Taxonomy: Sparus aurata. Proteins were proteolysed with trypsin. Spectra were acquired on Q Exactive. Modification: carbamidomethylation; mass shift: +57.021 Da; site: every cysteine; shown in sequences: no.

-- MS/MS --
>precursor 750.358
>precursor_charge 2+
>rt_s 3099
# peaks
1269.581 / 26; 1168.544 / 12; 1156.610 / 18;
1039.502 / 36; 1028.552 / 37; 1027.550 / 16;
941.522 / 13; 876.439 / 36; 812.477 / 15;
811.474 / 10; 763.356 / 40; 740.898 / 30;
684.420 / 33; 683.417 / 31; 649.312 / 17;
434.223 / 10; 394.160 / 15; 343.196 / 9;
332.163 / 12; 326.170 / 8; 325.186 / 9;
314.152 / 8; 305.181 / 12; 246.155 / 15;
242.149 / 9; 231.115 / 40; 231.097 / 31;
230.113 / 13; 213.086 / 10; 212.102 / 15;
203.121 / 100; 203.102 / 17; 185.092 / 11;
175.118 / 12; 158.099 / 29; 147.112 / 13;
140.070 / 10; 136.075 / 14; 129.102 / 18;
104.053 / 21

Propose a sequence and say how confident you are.
MVTEYLNSQESAK
Est. probability: 99%

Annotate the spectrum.
147.112	y1
305.181	y3
434.223	y4
649.312	y6
763.356	y7
876.439	y8
1039.502	y9
1168.544	y10
1269.581	y11
231.115	b2
332.163	b3
129.102	y1-H2O
314.152	b3-H2O
203.121	a2
203.102	int TE-CO
213.086	int TE-H2O
231.097	int TE
394.160	int TEY
104.053	M immonium
136.075	Y immonium
Further peaks fit a co-eluting peptide: QTLQSEQPLQVAR (2+), giving y1 175.118, b2 230.113, y2 246.155, b3 343.196, y6 683.417, y7 811.474, y9 1027.550